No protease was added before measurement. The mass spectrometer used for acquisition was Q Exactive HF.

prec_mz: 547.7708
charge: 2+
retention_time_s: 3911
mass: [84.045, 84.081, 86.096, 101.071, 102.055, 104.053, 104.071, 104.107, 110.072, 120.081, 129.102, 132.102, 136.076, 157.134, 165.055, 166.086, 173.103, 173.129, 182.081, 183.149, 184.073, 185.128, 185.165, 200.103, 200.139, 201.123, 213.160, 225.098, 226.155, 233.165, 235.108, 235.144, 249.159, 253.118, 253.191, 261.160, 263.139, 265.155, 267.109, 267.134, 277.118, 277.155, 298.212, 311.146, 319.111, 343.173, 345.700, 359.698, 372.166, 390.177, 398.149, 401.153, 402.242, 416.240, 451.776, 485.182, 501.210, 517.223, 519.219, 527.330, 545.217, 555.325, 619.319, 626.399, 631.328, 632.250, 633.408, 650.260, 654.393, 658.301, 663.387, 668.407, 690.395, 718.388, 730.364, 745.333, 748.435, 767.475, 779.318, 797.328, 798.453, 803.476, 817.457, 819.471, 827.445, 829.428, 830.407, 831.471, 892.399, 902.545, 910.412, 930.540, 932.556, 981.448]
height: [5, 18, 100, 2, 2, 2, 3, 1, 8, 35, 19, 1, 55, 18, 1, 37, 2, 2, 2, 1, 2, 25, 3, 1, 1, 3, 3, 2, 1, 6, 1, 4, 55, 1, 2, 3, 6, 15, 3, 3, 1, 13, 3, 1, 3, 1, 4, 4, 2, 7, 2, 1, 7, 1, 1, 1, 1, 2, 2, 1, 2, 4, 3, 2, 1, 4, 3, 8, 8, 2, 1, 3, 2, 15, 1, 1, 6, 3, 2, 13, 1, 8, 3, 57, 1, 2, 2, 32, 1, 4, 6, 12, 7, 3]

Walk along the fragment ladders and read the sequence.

For precursor m/z 547.7708 and charge 2+: neutral mass 1093.527 Da.

Here is the y series, read from the C-terminus and starting from water plus a proton (19.018):
y1 166.086: +147.068 = F
y2 253.118: +87.032 = S
y3 390.177: +137.059 = H
y4 519.219: +129.042 = E
y5 650.260: +131.041 = M
y6 797.328: +147.068 = F
y7 910.412: +113.084 = L/I
y8 981.448: +71.036 = A
Between the last y ion and the whole peptide (MH+): 113.09 = L/I

We read the b series from the N-terminus, starting from a proton (1.007):
b2 185.128: +184.121 = a gap that fits A + L/I (order open)
b3 298.212: +113.084 = L/I

Sequence matched: IAIFMEHSF (theoretical mass 1093.527 Da). Telling L from I takes more than these masses.

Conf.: 99%
Annotation: 86.096 -> imm L/I, 166.086 -> y1, 120.081 -> imm F, 185.128 -> b2, 157.134 -> a2, 797.328 -> y6, 110.072 -> imm H, 650.260 -> y5, 390.177 -> y3, 910.412 -> y7, 84.045 -> imm E-H2O, 632.250 -> y5-H2O, 981.448 -> y8, 298.212 -> b3, 104.053 -> imm M, 372.166 -> y3-H2O, 545.217 -> internal-FMEH, 779.318 -> y6-H2O, 519.219 -> y4, 398.149 -> internal-MEH, 102.055 -> imm E, 253.118 -> y2, 501.210 -> y4-H2O, 892.399 -> y7-H2O, 485.182 -> internal-MEHS, 235.108 -> y2-H2O
Further peaks fit a co-eluting peptide: YLADRVIVF, 2+, precursor 548.31. Ions: 265.155 -> y2, 277.155 -> b2, 619.319 -> b5, 633.408 -> y5, 718.388 -> b6, 748.435 -> y6, 819.471 -> y7, 831.471 -> b7, 930.540 -> b8, 932.556 -> y8